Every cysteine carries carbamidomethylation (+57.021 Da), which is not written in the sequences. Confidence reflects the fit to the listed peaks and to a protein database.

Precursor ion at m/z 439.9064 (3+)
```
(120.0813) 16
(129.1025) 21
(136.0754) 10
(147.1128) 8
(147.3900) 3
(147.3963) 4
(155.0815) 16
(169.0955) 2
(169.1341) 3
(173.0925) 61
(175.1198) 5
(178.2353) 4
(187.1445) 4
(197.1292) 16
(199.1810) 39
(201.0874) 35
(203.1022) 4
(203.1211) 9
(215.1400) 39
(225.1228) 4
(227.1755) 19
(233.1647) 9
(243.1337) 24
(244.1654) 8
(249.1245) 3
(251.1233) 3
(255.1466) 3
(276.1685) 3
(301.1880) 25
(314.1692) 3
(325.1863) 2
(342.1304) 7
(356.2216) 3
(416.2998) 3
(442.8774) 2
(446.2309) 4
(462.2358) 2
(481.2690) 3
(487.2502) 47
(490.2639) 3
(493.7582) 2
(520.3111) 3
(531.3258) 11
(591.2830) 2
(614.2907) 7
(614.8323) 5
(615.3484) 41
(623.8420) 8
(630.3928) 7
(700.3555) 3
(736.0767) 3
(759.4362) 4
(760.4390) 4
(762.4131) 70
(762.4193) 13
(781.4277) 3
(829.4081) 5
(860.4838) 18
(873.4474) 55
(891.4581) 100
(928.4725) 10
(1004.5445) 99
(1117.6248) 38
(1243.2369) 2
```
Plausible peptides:
- AELLEFKGEGPK (prob. 99%)
Modified residues: none
Elemental formula: C60H96N14O19
Calculated mass: 1316.6976 Da
Precursor error: -0.2 ppm
Share of listed intensity explained: 80%
Bond coverage: 10 of 11
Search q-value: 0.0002
Source protein: Nitric oxide-associated protein 1 (LOC113493695, A0A7E5VGW6)
Protein's organism: Trichoplusia ni
Precursor neutral mass: 1316.697 Da
Residues whose order the peaks leave open: G8-E9
Explained peaks:
* 147.1128 = y1
* 244.1654 = y2
* 301.1880 = y3
* 487.2502 = y5
* 615.3484 = y6
* 762.4131 = y7
* 891.4581 = y8
* 446.2309 = y8^2+
* 1004.5445 = y9
* 1117.6248 = y10
* 623.8420 = y11^2+
* 201.0874 = b2
* 314.1692 = b3
* 129.1025 = y1-H2O
* 873.4474 = y8-H2O
* 614.8323 = y11-H2O^2+
* 173.0925 = a2
* 155.0815 = internal-GP
* 199.1810 = internal-LL-CO
* 215.1400 = internal-EL-CO
* 225.1228 = internal-EL-H2O
* 227.1755 = internal-LL
* 243.1337 = internal-EL
* 276.1685 = internal-FK
* 462.2358 = internal-EFKG
* 120.0813 = imm. F

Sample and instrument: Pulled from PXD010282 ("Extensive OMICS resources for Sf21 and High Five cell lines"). Organisms in this study: Spodoptera frugiperda and Trichoplusia ni. Conditions of this sample: strain: High Five; material: cells; extract: tryptic peptides, high pH reversed-phase prefractionated; method: MaxQuant Andromeda peak list, HCD FTMS. Enzyme: trypsin. Fragments with a clear isotope pattern were recalculated as singly charged ions.